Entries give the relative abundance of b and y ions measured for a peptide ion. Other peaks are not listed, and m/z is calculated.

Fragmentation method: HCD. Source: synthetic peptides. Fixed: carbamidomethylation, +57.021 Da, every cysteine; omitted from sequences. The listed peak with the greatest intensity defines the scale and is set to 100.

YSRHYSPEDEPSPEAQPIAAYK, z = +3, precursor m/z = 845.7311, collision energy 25
147.113 3 = y1
310.176 5 = y2
381.213 8 = y3
452.250 9 = y4
510.730 9 = b8++
544.293 100 = y10++
568.244 39 = b9++
587.809 4 = y11++
632.765 83 = b10++
636.335 73 = y12++
662.387 33 = y6
681.291 27 = b11++
700.856 2 = y13++
707.326 15 = b5
724.807 53 = b12++
790.446 5 = y7
794.358 26 = b6
837.855 16 = b14++
861.483 18 = y8
871.418 30 = y16++
873.374 14 = b15++
914.934 11 = y17++
937.403 31 = b16++
990.525 9 = y9
1042.471 9 = b18++
1077.990 11 = b19++
1087.578 64 = y10
1113.509 8 = b20++
1135.480 17 = b9
1174.610 20 = y11
1195.040 10 = b21++
1264.523 64 = b10
1271.663 42 = y12
1400.706 4 = y13
1448.608 20 = b12
1515.733 4 = y14

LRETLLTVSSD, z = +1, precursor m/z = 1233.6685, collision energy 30
270.192 39 = b2
308.109 27 = y3
399.235 51 = b3
726.451 31 = b6
926.567 36 = b8
1100.631 100 = b10

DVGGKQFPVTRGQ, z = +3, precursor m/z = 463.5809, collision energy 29
204.098 1 = y2
215.103 26 = b2
272.124 1 = b3
293.153 1 = b6++
329.188 40 = y6++
360.199 3 = y3
366.687 1 = b7++
402.722 2 = y7++
415.214 3 = b8++
457.241 6 = b5
461.247 45 = y4
466.751 1 = y8++
530.799 5 = y9++
559.309 4 = y10++
560.315 28 = y5
585.299 20 = b6
587.820 100 = y11++
593.322 1 = b11++
637.354 1 = y12++
657.368 90 = y6
732.367 17 = b7
804.436 19 = y7
932.495 9 = y8

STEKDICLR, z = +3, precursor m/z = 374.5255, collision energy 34
175.119 47 = y1
189.087 11 = b2
288.203 38 = y2
402.723 17 = y6++
446.225 2 = b4
448.234 77 = y3
467.245 3 = y7++
517.769 4 = y8++
561.318 48 = y4
676.345 100 = y5
804.440 18 = y6
933.482 3 = y7

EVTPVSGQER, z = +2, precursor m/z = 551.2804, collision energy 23
175.119 2 = y1
229.118 19 = b2
304.162 2 = y2
330.166 28 = b3
338.175 1 = y6++
386.701 100 = y7++
432.220 1 = y3
437.225 69 = y8++
486.759 1 = y9++
489.242 13 = y4
526.287 3 = b5
576.274 38 = y5
613.319 2 = b6
675.342 6 = y6
772.395 96 = y7
873.442 27 = y8
927.442 1 = b9

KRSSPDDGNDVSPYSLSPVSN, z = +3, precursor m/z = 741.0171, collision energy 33
133.061 100 = y1
220.093 88 = y2
285.203 1 = b2
319.161 3 = y3
336.177 1 = b6++
372.235 1 = b3
393.691 3 = b7++
416.214 35 = y4
422.201 1 = b8++
459.267 2 = b4
479.223 3 = b9++
503.246 6 = y5
536.736 20 = b10++
586.271 6 = b11++
629.787 17 = b12++
671.347 7 = b6
678.313 5 = b13++
759.845 15 = b14++
786.374 12 = b7
803.361 14 = b15++
843.396 2 = b8
859.903 8 = b16++
903.419 15 = b17++
951.945 5 = b18++
957.438 1 = b9
963.478 1 = y9
1001.479 6 = b19++
1072.465 8 = b10
1171.534 4 = b11
1258.566 6 = b12